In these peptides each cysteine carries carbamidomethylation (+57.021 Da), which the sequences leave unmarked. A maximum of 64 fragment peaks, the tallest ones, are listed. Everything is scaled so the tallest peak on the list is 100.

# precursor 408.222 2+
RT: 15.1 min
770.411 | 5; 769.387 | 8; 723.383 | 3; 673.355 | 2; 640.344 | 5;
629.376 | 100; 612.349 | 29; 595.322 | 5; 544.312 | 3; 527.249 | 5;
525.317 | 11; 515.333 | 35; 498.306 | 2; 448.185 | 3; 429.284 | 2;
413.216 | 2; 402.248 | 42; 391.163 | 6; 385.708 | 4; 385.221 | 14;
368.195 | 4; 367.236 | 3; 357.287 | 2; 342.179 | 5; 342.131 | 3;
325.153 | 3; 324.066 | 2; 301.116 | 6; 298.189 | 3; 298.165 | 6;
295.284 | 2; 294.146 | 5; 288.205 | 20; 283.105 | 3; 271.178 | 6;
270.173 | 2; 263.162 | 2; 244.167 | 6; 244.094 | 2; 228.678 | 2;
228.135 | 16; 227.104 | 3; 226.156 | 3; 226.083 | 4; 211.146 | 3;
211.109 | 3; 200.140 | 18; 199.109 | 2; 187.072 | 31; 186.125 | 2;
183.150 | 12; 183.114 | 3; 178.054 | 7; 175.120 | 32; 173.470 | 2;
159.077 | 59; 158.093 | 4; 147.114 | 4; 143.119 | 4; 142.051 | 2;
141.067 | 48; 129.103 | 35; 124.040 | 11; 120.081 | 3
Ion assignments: 175.120 is y1, 288.205 is y2, 402.248 is y3, 515.333 is y4, 629.376 is y5, 187.072 is b2, 301.116 is b3, 158.093 is y1-NH3, 271.178 is y2-NH3, 385.221 is y3-NH3, 498.306 is y4-NH3, 612.349 is y5-NH3, 283.105 is b3-H2O, 159.077 is a2, 200.140 is int NL-CO, 226.083 is int EN-H2O, 228.135 is int NL, 244.094 is int EN, 342.179 is int NLN
Possible identities:
1) GENLNIR (confidence 99%)
Modifications: none
Calculated mass: 814.4297 Da
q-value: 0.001
Observed mass: 814.429 Da
Order not shown by the fragments: G1-E2

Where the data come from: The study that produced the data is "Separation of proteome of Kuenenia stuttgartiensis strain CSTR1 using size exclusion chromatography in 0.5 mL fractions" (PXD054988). Taxonomy: Candidatus Kuenenia stuttgartensis. French press lysis, SEC (Superdex 200, 100 mM ammonium bicarbonate), GAPDH internal standard, DTT/IAA, trypsin digestion, C18 desalting, nano-LC-MS/MS on Orbitrap Fusion, 60 min gradient. Sample conditions: run type: fraction series; strain: CSTR1; material: cell extract; extract: size exclusion fraction F17 (0.5 mL); fraction: F17. The protease used was trypsin. The instrument in this experiment was Orbitrap Fusion; ions were fragmented by HCD.